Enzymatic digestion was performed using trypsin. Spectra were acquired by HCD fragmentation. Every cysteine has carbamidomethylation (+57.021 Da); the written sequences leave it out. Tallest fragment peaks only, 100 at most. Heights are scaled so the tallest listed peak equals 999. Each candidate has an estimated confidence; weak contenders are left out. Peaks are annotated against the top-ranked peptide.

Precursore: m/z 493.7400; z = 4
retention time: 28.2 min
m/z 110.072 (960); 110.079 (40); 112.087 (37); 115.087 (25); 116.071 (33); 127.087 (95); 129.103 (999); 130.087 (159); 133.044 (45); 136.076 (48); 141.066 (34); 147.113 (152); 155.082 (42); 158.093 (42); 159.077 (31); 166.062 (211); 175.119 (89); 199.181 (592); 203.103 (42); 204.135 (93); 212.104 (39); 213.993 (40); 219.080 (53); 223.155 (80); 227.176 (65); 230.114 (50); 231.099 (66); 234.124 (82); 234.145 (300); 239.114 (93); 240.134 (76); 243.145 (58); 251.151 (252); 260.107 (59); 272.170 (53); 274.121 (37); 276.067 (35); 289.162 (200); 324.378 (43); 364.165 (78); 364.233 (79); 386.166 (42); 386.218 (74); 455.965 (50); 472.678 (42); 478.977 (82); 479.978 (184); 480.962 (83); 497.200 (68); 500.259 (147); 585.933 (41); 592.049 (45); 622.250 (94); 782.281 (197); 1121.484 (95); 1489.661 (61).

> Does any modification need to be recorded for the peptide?
Modifications to report: none.

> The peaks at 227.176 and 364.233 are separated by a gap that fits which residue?
The gap amounts to 137.057; the matching residue is histidine (H) at residue mass 137.059.

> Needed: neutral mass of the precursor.
It comes to 1970.931 Da, via (m/z − 1.00728) × 4.

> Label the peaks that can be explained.
110.072 → imm(H)
129.103 → y1-H2O
130.087 → y1-NH3
133.044 → imm(C(cam))
147.113 → y1
199.181 → a2
204.135 → y2
227.176 → b2
364.165 → y3
364.233 → b3
497.200 → HTEE internal
622.250 → y5
782.281 → y6

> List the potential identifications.
IIHTEEKPNKCEECGK
Match confidence: 99%

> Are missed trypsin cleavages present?
Cleavage was missed after K10, for a total of 1.

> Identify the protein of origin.
Zinc finger protein 107 (ZNF107, Q9UII5), residues 180 to 195.

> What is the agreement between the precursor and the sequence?
m/z calculated: 493.7370. Resulting error: +6.0 ppm.